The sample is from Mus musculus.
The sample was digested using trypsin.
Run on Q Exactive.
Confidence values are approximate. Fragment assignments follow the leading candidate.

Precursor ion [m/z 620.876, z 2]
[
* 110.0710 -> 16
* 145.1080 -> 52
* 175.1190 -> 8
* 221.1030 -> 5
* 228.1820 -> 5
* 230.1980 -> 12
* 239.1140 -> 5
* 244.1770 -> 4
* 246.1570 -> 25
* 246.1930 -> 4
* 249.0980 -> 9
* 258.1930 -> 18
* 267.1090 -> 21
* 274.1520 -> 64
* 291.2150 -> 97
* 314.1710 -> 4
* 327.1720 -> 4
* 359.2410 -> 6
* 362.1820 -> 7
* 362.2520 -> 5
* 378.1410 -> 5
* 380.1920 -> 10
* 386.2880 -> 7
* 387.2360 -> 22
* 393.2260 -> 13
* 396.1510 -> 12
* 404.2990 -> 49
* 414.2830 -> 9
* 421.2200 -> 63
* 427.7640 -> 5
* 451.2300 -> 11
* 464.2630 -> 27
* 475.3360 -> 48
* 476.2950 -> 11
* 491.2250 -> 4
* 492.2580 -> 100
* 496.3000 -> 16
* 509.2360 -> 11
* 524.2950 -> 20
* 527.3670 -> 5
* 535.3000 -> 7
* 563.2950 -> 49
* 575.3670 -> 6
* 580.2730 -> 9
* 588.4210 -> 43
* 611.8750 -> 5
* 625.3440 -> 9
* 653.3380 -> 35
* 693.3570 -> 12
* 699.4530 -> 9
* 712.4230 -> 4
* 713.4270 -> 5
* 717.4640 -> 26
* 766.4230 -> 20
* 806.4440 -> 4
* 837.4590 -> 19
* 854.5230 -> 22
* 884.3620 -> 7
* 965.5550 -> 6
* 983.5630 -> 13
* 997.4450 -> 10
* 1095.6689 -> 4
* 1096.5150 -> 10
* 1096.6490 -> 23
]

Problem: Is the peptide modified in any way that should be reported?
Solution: Yes. Present: an iTRAQ 4-plex tag on the N-terminus and an iTRAQ 4-plex tag on K8.

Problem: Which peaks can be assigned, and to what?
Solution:
- 291.22: y1 +K(+144.10)
- 404.30: y2 +I
- 475.34: y3 +A
- 588.42: y4 +L
- 717.46: y5 +E
- 854.52: y6 +H
- 427.76: y6^2
- 983.56: y7 +E
- 258.19: b1 +(+144.10)-L
- 387.24: b2 +E
- 524.30: b3 +H
- 653.34: b4 +E
- 327.17: b4^2
- 766.42: b5 +L
- 837.46: b6 +A
- 386.29: y2-H2O
- 699.45: y5-H2O
- 965.56: y7-H2O
- 230.20: a1
- 496.30: a3
- 625.34: a4
- 611.88: precursor-H2O^2
- 239.11: int. EH-CO
- 249.10: int. EH-H2O
- 267.11: int. EH
- 314.17: int. ELA
- 362.18: int. HEL-H2O
- 378.14: int. EHE-H2O
- 380.19: int. HEL
- 396.15: int. EHE
- 451.23: int. HELA
- 509.24: int. EHEL
- 110.07: imm. H
- 145.11: intact tag

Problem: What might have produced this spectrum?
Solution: (+144.10)-LEHELAIK(+144.10) [very high, 99%]

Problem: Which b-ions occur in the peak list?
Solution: b1, b2, b3, b4, b5 and b6.

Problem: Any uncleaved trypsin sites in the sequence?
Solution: There are none.

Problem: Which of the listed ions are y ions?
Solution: y1, y2, y3, y4, y5, y6 and y7.